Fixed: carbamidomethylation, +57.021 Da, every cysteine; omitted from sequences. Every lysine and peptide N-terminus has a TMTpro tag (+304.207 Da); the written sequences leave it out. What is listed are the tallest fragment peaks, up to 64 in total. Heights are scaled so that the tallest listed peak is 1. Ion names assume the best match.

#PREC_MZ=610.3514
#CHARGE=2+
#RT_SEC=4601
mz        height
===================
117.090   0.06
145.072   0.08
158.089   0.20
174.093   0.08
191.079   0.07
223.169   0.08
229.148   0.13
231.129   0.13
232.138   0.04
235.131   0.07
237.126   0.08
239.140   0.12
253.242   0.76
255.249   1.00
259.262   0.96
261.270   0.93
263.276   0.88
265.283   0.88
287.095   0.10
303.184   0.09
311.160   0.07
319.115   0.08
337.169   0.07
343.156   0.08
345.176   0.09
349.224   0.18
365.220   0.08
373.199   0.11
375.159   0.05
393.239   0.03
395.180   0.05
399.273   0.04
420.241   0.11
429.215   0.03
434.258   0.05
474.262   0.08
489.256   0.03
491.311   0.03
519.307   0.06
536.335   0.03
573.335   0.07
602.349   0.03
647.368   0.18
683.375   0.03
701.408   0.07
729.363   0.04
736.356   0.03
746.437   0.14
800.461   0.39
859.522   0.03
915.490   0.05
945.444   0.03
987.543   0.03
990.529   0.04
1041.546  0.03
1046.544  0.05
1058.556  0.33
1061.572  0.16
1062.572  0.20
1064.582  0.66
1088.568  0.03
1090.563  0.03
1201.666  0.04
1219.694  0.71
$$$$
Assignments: y2 +GR 232.14 | y4 +LE 474.26 | y5 +V 573.34 | y7 +VQ 800.46 | b1 +D 420.24 | b2 +V 519.31 | b3 +Q 647.37 | b4 +V 746.44 | b5 +L 859.52 | y6-18 683.38 | a2 491.31 | precursor 1219.69
Sequences that fit:
- DVQVLEGR (high, 90%)
Molecular formula: C46[13C]7H91N13[15N]2O17
Monoisotopic mass: 1218.6893 Da
Mass error: -0.9 ppm
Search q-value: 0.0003
Neutral mass: 1218.688 Da
Order not fixed by the main ion series: G7-R8

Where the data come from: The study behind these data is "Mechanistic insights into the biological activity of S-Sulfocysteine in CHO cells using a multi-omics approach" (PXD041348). The sample under study is from Cricetulus griseus. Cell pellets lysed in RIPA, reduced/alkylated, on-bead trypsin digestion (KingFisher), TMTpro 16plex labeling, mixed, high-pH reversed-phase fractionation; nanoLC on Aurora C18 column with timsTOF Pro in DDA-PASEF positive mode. Sample details: run type: fraction series; strain: CHO-K1 GS; material: cells; extract: tryptic peptides, high pH reversed-phase fraction; fraction: fraction 1. Proteins were digested with trypsin. The spectra were recorded on timsTOF Pro.